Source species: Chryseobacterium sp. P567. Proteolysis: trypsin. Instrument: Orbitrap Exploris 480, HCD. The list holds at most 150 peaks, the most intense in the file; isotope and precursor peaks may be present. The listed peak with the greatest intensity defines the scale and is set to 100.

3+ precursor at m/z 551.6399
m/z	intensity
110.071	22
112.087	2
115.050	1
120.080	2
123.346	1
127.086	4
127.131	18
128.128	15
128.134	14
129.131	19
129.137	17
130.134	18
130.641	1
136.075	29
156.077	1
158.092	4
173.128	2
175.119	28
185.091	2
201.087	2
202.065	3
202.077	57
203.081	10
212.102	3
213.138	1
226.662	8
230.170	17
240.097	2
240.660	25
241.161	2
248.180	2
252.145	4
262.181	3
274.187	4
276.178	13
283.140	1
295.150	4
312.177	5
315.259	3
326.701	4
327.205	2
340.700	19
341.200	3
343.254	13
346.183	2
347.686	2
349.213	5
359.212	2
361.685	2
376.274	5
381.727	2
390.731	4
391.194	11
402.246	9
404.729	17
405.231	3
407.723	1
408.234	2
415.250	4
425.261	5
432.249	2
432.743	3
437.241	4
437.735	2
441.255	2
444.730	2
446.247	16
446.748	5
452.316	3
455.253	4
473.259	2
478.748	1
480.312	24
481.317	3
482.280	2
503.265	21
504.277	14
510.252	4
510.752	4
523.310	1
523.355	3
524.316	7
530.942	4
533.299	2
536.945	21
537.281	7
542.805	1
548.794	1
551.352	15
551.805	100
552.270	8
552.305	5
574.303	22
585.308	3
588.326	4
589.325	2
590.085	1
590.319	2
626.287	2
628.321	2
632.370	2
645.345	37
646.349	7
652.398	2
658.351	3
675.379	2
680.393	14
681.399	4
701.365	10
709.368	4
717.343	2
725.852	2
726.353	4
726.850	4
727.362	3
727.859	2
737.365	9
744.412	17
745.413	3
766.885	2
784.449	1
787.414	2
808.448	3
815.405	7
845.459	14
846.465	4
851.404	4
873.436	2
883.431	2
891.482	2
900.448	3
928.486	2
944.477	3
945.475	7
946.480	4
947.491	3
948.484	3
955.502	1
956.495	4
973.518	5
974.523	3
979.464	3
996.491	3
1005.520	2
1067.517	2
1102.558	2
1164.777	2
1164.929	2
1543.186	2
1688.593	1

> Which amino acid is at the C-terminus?
It is arginine (R).

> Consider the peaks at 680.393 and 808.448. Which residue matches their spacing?
The match is glutamine (Q): gap 128.055, residue mass 128.059.

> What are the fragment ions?
| m/z | ion |
|---|---|
| 175.119 | y1 +R |
| 312.177 | y2 +H |
| 425.261 | y3 +I |
| 588.326 | y4 +Y |
| 645.345 | y5 +G |
| 744.412 | y6 +V |
| 845.459 | y7 +T |
| 973.518 | y8 +Q |
| 1102.558 | y9 +E |
| 343.254 | b1 +(+229.16)-L |
| 480.312 | b2 +H |
| 240.660 | b2²⁺ |
| 276.178 | b3²⁺ +A |
| 680.393 | b4 +E |
| 340.700 | b4²⁺ |
| 808.448 | b5 +Q |
| 404.729 | b5²⁺ |
| 455.253 | b6²⁺ +T |
| 533.299 | b8²⁺ +VG |
| 158.092 | y1-NH3 |
| 295.150 | y2-NH3 |
| 408.234 | y3-NH3 |
| 628.321 | y5-NH3 |
| 955.502 | y8-H2O |
| 956.495 | y8-NH3 |
| 478.748 | y8-NH3²⁺ |
| 891.482 | b6-H2O |
| 446.247 | b6-H2O²⁺ |
| 315.259 | a1 |
| 452.316 | a2 |
| 523.355 | a3 |
| 652.398 | a4 |
| 201.087 | internal AE |
| 110.071 | Imm-H |
| 112.087 | Imm-R-NH3 |
| 136.075 | Imm-Y |
| 230.170 | intact tag |
| 127.131 | tag reporter |
| 128.128 | tag reporter |
| 128.134 | tag reporter |
| 129.131 | tag reporter |
| 129.137 | tag reporter |
| 130.134 | tag reporter |
| 241.161 | b2²⁺ iso1 |
| 341.200 | b4²⁺ iso1 |
| 405.231 | b5²⁺ iso1 |
| 446.748 | b6-H2O²⁺ iso1 |
| 481.317 | b2 iso1 |
| 589.325 | y4 iso1 |
| 646.349 | y5 iso1 |
| 681.399 | b4 iso1 |
| 745.413 | y6 iso1 |
| 846.465 | y7 iso1 |
| 974.523 | y8 iso1 |

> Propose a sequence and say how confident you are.
* (+229.16)-LHAEQTVGYIHR, near certain

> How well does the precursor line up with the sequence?
The expected m/z is 551.6405, making the error -1.1 ppm.